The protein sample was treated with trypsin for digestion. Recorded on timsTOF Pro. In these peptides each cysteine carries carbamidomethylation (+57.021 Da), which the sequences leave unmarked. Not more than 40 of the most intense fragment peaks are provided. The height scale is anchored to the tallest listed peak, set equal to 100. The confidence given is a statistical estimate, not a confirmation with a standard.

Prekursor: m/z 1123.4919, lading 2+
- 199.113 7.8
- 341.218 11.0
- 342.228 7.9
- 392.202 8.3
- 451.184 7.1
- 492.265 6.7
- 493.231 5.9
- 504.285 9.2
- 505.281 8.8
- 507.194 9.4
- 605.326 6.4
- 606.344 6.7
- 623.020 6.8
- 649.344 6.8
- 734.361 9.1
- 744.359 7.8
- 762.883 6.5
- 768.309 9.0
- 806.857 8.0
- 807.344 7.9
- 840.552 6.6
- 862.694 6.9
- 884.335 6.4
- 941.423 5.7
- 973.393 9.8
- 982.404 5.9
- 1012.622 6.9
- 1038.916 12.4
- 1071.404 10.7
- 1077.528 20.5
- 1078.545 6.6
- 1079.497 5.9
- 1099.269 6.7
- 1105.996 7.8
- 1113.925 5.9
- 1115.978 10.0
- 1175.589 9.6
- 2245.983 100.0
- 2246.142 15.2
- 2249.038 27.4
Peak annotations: 507.194: y4, 768.309: y6, 1071.404: y9, 341.218: b4, 504.285: b5, 605.326: b6, 734.361: b7, 1175.589: b11, 973.393: y17-NH3^2, 2245.983: prec
Candidates, best first:
#1 GILGYTEDQVVSTDFNGDCR, probability 90%
Monoisotopic mass: 2244.9957 Da
Precursor mass error: -11.8 ppm
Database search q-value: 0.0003
Precursor neutral mass: 2244.969 Da
Residues the ladder does not order: G1-G4, D8-V11, S12-D14, F15-N16, G17-R20